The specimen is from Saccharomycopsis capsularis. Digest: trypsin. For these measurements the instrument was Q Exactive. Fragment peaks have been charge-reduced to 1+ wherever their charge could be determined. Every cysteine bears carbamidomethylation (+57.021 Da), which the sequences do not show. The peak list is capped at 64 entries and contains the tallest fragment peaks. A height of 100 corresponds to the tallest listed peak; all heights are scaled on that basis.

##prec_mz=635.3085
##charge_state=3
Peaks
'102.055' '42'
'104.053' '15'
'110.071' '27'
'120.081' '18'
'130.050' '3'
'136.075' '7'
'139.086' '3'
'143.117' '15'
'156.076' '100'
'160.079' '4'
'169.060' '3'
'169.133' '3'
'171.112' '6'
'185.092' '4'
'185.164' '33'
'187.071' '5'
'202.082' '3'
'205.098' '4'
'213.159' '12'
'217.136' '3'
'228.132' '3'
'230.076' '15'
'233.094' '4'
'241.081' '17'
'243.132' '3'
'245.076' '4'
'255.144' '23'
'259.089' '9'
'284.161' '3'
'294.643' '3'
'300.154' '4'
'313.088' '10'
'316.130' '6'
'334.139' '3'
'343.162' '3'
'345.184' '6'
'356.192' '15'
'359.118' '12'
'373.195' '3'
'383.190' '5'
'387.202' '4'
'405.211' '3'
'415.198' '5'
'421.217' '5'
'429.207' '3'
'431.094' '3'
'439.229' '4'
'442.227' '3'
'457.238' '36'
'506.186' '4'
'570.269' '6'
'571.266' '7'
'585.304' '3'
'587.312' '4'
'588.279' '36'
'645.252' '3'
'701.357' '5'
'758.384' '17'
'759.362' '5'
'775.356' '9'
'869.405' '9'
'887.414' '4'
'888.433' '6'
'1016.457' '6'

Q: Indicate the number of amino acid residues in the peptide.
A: It contains 17 residues.

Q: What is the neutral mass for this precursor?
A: 1902.904 Da, the result of (m/z minus 1.00728) times 3.

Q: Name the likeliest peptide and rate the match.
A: VINDEFGIEEGLMTTVH, probability 99%

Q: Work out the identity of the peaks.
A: 156.076 (y1 +H), 255.144 (y2 +V), 356.192 (y3 +T), 457.238 (y4 +T), 588.279 (y5 +M), 294.643 (y5++), 701.357 (y6 +L), 758.384 (y7 +G), 887.414 (y8 +E), 1016.457 (y9 +E), 213.159 (b2 +VI), 442.227 (b4 +ND), 571.266 (b5 +E), 775.356 (b7 +FG), 888.433 (b8 +I), 439.229 (y4-H2O), 570.269 (y5-H2O), 869.405 (y8-H2O), 185.164 (a2), 143.117 (int GI-CO), 169.060 (int EG-H2O), 171.112 (int GI), 187.071 (int EG), 202.082 (int ND-CO), 205.098 (int FG), 228.132 (int IN), 230.076 (int ND), 233.094 (int MT), 241.081 (int EE-H2O), 243.132 (int IE), 245.076 (int DE), 259.089 (int EE), 300.154 (int GIE), 316.130 (int EFG-H2O), 334.139 (int EFG), 343.162 (int IND), 359.118 (int NDE), 506.186 (int NDEF), 102.055 (Imm-E), 104.053 (Imm-M), 110.071 (Imm-H), 120.081 (Imm-F)